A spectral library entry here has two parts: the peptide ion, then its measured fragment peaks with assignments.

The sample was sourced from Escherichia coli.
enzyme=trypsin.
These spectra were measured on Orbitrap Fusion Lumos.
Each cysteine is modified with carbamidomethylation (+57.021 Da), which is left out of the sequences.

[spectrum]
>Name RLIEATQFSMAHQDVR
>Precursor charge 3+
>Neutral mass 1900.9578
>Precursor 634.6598
Peak,ProductMz,Height,assignment
1,175.12,16,y1+
2,178.29,60,
3,274.18,6,
4,274.19,100,y2+
5,289.13,13,
6,381.15,12,internal HQD
7,472.22,12,y8++
8,512.32,12,b4+
9,517.27,12,y4+
10,583.36,16,b5+
11,654.33,26,y5+
12,666.39,12,b6-H2O+
13,684.40,12,b6+
14,725.37,25,y6+
15,731.32,23,
16,806.38,16,b14-NH3++
17,812.46,33,b7+
18,814.90,93,b14++
19,943.44,27,y8+
20,1046.56,14,b9+
21,1090.51,19,y9+
22,1248.64,19,b11+
Chance of being right: 99%

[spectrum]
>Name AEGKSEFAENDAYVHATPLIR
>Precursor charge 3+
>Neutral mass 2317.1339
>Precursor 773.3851
Peak,ProductMz,Height,assignment
1,175.12,28,y1+
2,178.29,59,
3,186.12,57,internal GK
4,186.13,9,
5,201.09,13,b2+
6,364.15,15,internal SEF
7,404.25,33,y7++
8,473.24,13,b5+
9,498.34,37,y4+
10,535.31,12,y9++
11,589.75,20,b11++
12,599.39,29,y5+
13,670.42,79,y6+
14,807.48,100,y7+
15,858.94,15,y15++
16,906.55,40,y8+
17,966.98,21,y17++
18,967.48,39,y17++ isotope
19,1069.62,22,y9+
20,1140.65,11,y10+
Chance of being right: 99%

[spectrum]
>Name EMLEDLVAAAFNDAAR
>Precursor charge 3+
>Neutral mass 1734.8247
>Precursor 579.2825
Peak,ProductMz,Height,assignment
1,149.04,15,
2,175.12,17,y1+
3,178.29,100,
4,201.12,12,
5,239.09,13,
6,246.16,16,y2+
7,317.19,30,y3+
8,355.07,30,
9,356.16,16,b3-H2O+
10,357.07,58,
11,420.99,12,
12,432.22,21,y4+
13,475.00,14,
14,546.26,25,y5+
15,600.23,13,b5-H2O+
16,693.33,43,y6+
17,694.31,22,
18,695.44,12,
19,764.37,37,y7+
20,765.36,18,
21,835.41,24,y8+
22,906.44,41,y9+
Chance of being right: 99%